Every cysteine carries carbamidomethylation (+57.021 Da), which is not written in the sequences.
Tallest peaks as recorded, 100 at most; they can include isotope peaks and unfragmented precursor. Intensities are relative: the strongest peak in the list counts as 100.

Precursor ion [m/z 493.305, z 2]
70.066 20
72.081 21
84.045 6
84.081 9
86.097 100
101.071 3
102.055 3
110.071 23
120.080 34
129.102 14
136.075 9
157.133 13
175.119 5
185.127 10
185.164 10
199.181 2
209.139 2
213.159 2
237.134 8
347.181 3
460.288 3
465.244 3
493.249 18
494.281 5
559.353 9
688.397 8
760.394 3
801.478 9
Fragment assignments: y1 +R = 175.119 | y4 +AIT = 460.288 | y5 +V = 559.353 | y6 +E = 688.397 | y7 +L = 801.478 | b2 +AL = 185.127 | a2 = 157.133 | immonium V = 72.081 | immonium E-H2O = 84.045 | immonium L/I = 86.097 | immonium E = 102.055
Possible identities:
1. ALLEVAITR, almost certain, 99%
Matched intensity: 53%
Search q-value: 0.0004
Protein: Mechanosensitive channel protein, intermediate (Smaller, MscS-like) conductance, K+ efflux (kefA, Q88CW3)
Taxon: Pseudomonas putida
Stretches of unproven order: A1-L2, A6-T8

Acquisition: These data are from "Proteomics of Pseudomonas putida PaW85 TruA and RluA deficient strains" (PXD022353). Sample species: Pseudomonas putida KT2440. Sample conditions: strain: PaW85 (KT2440 isogenic); material: whole cells; genotype: truA deletion; medium: M9 glucose + casamino acids; time: mid-log phase. Digestion protease: trypsin. Measurements were performed with LTQ Orbitrap XL as the instrument.